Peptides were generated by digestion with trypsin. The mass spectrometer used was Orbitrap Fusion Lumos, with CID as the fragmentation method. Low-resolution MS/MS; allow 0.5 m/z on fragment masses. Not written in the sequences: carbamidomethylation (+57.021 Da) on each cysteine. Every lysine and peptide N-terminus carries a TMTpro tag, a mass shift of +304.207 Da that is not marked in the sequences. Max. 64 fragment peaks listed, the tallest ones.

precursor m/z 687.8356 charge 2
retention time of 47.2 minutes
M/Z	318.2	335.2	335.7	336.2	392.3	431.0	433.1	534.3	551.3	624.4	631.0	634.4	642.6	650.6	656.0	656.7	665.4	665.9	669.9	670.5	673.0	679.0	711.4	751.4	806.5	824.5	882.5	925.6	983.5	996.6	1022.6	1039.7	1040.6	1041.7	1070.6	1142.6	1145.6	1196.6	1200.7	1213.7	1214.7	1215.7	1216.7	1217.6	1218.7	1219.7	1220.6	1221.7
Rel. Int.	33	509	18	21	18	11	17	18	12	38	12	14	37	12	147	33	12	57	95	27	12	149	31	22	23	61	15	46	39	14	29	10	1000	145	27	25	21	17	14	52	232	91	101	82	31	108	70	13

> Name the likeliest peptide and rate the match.
STMSITDCR (prob. 0.99)

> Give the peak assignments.
* 318.2 = y2-NH3
* 335.2 = y2
* 392.3 = b1
* 624.4 = b3
* 679.0 = prec-H2O²⁺
* 711.4 = b4
* 751.4 = y6
* 806.5 = b5-H2O
* 824.5 = b5
* 925.6 = b6
* 983.5 = y8
* 1022.6 = b7-H2O
* 1040.6 = b7
* 1041.7 = b7 isotope

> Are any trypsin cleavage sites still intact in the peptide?
Missed sites: 0.

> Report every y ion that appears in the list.
y2, y6 and y8.

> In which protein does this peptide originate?
Ribonuclease pancreatic (RNASE1, P61823, Bos taurus), residues 103 to 111.

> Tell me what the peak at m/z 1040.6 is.
The peak at m/z 1040.6 is assigned to b7, which represents the first 7 residues (STMSITD), charge 1+.